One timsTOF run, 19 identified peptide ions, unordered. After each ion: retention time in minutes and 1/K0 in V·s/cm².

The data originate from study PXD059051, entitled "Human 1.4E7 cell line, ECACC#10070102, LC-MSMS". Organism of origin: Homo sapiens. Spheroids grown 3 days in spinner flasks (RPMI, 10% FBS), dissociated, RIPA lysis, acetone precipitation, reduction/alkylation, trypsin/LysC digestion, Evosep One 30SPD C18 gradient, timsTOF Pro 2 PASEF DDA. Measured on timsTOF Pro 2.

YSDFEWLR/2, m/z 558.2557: 32.8 min, 1/K0 0.859
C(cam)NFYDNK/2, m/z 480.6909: 10.0 min, 1/K0 0.805
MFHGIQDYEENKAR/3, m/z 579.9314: 15.0 min, 1/K0 0.857
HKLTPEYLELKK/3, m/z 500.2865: 13.7 min, 1/K0 0.800
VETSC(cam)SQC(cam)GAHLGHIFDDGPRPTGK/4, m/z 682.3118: 17.5 min, 1/K0 0.922
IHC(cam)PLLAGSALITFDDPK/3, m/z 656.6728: 35.4 min, 1/K0 0.971
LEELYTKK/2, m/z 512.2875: 9.6 min, 1/K0 0.842
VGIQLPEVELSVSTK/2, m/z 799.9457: 35.7 min, 1/K0 1.070
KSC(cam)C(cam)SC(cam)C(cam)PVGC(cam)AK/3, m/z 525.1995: 5.5 min, 1/K0 0.778
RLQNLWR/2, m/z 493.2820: 16.0 min, 1/K0 0.822
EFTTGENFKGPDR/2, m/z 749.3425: 14.1 min, 1/K0 0.976
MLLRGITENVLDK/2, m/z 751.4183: 28.1 min, 1/K0 1.037
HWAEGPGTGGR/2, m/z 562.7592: 7.3 min, 1/K0 0.862
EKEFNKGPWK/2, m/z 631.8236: 9.4 min, 1/K0 0.907
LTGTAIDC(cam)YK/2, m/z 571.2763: 15.7 min, 1/K0 0.878
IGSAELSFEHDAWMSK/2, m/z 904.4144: 29.3 min, 1/K0 1.158
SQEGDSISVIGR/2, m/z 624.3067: 17.3 min, 1/K0 0.909
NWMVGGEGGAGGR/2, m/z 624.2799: 18.2 min, 1/K0 0.906
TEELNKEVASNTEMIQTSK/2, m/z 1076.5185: 18.5 min, 1/K0 1.197